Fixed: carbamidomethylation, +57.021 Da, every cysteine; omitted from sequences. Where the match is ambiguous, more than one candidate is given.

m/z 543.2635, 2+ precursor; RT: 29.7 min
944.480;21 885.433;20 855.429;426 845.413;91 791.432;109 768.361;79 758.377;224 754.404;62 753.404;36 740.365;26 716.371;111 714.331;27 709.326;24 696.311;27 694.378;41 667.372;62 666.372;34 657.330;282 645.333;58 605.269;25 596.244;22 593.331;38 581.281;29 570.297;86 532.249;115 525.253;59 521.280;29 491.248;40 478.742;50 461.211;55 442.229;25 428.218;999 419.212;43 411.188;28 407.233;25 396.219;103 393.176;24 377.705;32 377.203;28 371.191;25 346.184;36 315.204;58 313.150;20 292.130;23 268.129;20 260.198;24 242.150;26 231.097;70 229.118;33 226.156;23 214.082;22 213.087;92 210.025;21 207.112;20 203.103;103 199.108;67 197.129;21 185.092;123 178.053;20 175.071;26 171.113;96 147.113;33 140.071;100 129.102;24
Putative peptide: ETPTSYM[Oxidation]IK, 99%
Modifications: oxidation on M7
Elemental formula: C47H76N10O17S
Matched intensity: 64%
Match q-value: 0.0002
Protein match: Hydrogenase subunit (cbdbA849, A0A916KMI7)
Residues: 107-115
Taxon: Dehalococcoides mccartyi
Precursor neutral mass: 1084.512 Da
Order not fixed by the main ion series: none
What each peak is: 129.102 -> y1-H2O, 147.113 -> y1, 171.113 -> int. TP-CO, 199.108 -> int. TP, 203.103 -> a2, 213.087 -> b2-H2O, 231.097 -> b2, 260.198 -> y2, 396.219 -> y7-CH4SO(2+), 407.233 -> y3, 411.188 -> b4-H2O, 419.212 -> y7-H2O(2+), 428.218 -> y7(2+), 478.742 -> y8(2+), 570.297 -> y4, 593.331 -> y5-CH4SO, 596.244 -> int. PTSYM[Oxidation], 657.330 -> y5, 694.378 -> y6-CH4SO, 709.326 -> int. PTSYM[Oxidation]I, 740.365 -> y6-H2O, 758.377 -> y6, 791.432 -> y7-CH4SO, 855.429 -> y7

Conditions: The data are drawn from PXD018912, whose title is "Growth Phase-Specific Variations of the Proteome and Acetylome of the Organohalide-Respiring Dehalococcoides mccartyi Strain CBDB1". Biological source: Dehalococcoides mccartyi CBDB1. The study examines how the proteome and the lysine acetylome of the organohalide-respiring bacterium Dehalococcoides mccartyi strain CBDB1 change across growth phases when it grows on 1,2,3-trichlorobenzene. Triplicate cultures were harvested in exponential and stationary phase. A second experiment also covered the inoculum and a control culture without electron acceptor, alongside transcript quantification of reductive dehalogenase genes. Conditions of this sample: strain: CBDB1; material: cells; medium: carbonate-buffered synthetic medium with acetate, hydrogen and 1,2,3-trichlorobenzene. The sample was digested using trypsin.